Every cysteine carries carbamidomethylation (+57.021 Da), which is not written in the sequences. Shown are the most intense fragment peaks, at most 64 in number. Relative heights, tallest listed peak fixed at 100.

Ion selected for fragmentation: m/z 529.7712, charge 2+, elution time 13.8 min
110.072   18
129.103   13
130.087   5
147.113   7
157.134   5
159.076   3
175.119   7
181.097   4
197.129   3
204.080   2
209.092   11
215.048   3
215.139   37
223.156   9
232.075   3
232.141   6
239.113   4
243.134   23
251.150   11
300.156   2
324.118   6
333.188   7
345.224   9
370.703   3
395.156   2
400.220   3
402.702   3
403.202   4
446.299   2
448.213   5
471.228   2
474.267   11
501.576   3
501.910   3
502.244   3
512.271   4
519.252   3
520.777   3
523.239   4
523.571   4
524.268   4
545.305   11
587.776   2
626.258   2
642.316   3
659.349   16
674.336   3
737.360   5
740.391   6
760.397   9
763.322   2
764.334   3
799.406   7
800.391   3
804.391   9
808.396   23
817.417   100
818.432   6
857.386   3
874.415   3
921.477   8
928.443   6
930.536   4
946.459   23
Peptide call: HLAAEGTGFR 0.90
PTMs: none
Explained intensity: 15%
Bonds covered: 4 of 9
Protein: Transcriptional regulator, AraC/XylS family (VC_1076, Q9KT29)
Residues: 192-201
Protein's organism: Vibrio cholerae
Observed mass: 1057.528 Da
Order not shown by the fragments: A3-G8
Ion assignments: 808.396 y8, 110.072 Imm-H, 251.150 b2, 223.156 a2, 921.477 y9, 175.119 y1, 737.360 b8
Likely interfering peptide: LEGTNAELGR [z=2] - 232.141 y2, 243.134 b2, 300.156 b3, 345.224 y3, 474.267 y4, 545.305 y5, 659.349 y6, 760.397 y7, 817.417 y8, 946.459 y9

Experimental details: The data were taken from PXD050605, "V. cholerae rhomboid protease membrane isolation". The sample was obtained from Vibrio cholerae O1 biovar El Tor str. N16961. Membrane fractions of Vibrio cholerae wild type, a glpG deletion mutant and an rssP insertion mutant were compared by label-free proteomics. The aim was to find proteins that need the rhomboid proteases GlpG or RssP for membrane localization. Proteins were cut into peptides with trypsin. Analysis was carried out on Orbitrap Fusion Lumos.